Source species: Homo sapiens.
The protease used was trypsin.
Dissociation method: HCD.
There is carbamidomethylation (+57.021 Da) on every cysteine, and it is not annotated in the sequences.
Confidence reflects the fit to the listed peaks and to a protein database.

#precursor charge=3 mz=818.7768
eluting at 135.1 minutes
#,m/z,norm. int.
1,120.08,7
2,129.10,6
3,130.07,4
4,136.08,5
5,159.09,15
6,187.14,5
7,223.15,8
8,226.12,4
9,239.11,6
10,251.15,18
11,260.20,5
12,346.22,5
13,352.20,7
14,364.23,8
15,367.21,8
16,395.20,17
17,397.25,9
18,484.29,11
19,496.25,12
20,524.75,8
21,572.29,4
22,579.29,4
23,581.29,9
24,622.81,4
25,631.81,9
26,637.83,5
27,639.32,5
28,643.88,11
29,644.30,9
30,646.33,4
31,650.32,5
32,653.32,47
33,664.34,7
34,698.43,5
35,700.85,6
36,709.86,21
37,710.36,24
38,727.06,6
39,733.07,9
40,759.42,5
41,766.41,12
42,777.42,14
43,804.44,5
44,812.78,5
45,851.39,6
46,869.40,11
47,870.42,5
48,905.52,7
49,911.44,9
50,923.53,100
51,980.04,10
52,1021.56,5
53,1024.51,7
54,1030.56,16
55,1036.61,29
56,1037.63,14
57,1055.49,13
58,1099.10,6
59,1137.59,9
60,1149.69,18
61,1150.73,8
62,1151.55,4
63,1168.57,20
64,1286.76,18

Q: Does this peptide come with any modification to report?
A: Yes, report carbamylation on the N-terminus.

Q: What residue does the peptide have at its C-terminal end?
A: K, that is, lysine.

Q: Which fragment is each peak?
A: 129.10 (y1-H2O), 159.09 (immonium W), 223.15 (internal-LH-CO), 226.12 (internal-PQ), 239.11 (internal-HT), 251.15 (internal-LH), 260.20 (y2), 352.20 (internal-LHT), 364.23 (internal-LHL), 367.21 (a3), 395.20 (b3), 397.25 (y3), 484.29 (y4), 496.25 (b4), 579.29 (b5-H2O), 643.88 (y11^2+), 650.32 (b6-H2O), 653.32 (b11^2+), 664.34 (internal-PQTLSH), 700.85 (b12-H2O^2+), 709.86 (b12^2+), 710.36 (b12^2+ 13C), 733.07 (y19^3+), 766.41 (b13^2+), 812.78 (precursor-H2O^3+), 851.39 (b8-H2O), 869.40 (b8), 905.52 (y8-H2O), 923.53 (y8), 980.04 (y17^2+), 1021.56 (y18-H2O^2+), 1030.56 (y18^2+), 1036.61 (y9), 1055.49 (b9), 1099.10 (y19^2+), 1149.69 (y10), 1151.55 (b10-NH3), 1168.57 (b10), 1286.76 (y11)

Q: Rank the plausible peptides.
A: [+43.0058]-TLHTTASNWLHLIPQTLSHLK
How sure: almost certain